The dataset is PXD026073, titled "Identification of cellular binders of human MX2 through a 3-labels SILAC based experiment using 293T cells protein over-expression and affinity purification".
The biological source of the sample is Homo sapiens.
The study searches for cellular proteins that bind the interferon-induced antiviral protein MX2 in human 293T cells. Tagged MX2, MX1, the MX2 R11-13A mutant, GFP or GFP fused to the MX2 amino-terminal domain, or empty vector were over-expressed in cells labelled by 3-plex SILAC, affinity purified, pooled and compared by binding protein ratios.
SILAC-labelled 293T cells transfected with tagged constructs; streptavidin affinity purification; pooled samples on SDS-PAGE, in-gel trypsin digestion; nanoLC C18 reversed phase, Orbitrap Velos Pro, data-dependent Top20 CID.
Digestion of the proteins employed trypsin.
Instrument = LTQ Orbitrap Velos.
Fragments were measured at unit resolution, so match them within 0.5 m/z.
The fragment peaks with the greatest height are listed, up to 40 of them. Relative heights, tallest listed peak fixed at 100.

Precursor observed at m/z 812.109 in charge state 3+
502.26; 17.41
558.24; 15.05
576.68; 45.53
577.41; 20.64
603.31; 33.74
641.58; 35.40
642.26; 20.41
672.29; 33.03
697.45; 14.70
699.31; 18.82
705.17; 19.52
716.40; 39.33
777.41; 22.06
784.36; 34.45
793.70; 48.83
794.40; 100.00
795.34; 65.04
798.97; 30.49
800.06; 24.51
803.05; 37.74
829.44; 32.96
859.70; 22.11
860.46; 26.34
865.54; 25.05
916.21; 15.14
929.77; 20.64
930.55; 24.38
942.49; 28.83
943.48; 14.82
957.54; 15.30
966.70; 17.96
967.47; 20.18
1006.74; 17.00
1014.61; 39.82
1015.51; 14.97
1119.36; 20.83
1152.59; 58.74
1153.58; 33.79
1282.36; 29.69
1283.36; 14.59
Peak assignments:
y4+ 502.26
y5+ 603.31
y6+ 716.40
y7+ 829.44
y8+ 942.49
y10+ 1152.59
y10++ 576.68
y15++ 865.54
y16++ 929.77
b6+ 705.17
b10+ 1119.36
b11+ 1282.36
b11++ 641.58
b14++ 803.05
b15++ 859.70
b17++ 967.47
y6-NH3+ 699.31
b5-H2O+ 558.24
b14-H2O++ 794.40
y8+ isotope 943.48
y10+ isotope 1153.58
b11+ isotope 1283.36
Match: FLESVEGN(deam)QNYPLLLLTLLEK - 0.45; alternatively FLESVEGNQN(deam)YPLLLLTLLEK - 0.20; alternatively FLESVEGNQ(deam)NYPLLLLTLLEK - 0.20; alternatively another sequence or form - 0.15
Organism: Homo sapiens